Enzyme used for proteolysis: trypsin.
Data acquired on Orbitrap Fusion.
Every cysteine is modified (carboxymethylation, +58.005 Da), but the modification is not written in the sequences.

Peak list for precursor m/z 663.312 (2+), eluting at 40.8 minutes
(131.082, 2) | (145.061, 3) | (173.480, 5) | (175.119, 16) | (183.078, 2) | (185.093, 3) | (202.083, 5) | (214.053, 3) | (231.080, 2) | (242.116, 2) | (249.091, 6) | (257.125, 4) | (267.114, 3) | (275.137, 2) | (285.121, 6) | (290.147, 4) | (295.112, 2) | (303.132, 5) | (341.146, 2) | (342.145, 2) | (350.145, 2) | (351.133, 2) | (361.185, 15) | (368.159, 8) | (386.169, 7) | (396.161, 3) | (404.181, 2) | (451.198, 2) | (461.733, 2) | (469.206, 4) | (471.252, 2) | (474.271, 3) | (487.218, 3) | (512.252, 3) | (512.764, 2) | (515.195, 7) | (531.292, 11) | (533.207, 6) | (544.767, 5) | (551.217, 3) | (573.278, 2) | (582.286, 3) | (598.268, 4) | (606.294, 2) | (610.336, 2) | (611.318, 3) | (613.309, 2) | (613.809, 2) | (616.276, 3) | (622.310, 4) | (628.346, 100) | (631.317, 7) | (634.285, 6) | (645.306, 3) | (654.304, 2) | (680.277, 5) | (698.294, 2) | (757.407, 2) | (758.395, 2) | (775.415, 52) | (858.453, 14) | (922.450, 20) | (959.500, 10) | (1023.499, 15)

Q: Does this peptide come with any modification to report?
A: Yep: oxidation on M6.

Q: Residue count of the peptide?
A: 13 residues long.

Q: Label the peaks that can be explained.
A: 175.12 [y1]; 290.15 [y2]; 361.19 [y3]; 474.27 [y4]; 531.29 [y5]; 628.35 [y6]; 775.42 [y7]; 922.45 [y8]; 461.73 [y8++]; 1023.50 [y9]; 512.25 [y9++]; 145.06 [b2]; 202.08 [b3]; 303.13 [b4]; 404.18 [b5]; 551.22 [b6]; 610.34 [y6-H2O]; 611.32 [y6-NH3]; 757.41 [y7-H2O]; 758.40 [y7-NH3]; 858.45 [y8-CH4SO]; 959.50 [y9-CH4SO]; 582.29 [y11-H2O++]; 285.12 [b4-H2O]; 386.17 [b5-H2O]; 487.22 [b6-CH4SO]; 533.21 [b6-H2O]; 634.29 [b7-CH4SO]; 680.28 [b7-H2O]; 275.14 [a4]; 631.32 [precursor-CH4SO++]; 654.30 [precursor-H2O++]; 231.08 [int TM(ox)-H2O]; 249.09 [int TM(ox)]; 295.11 [int M(ox)F]; 396.16 [int TM(ox)F]

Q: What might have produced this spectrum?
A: SGGTTM(ox)FPGIADR (0.99)

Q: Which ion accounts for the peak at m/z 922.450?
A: m/z 922.450, ion y8, the last 8 residues (MFPGIADR), charge 1+.

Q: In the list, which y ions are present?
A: y1, y2, y3, y4, y5, y6, y7, y8 and y9.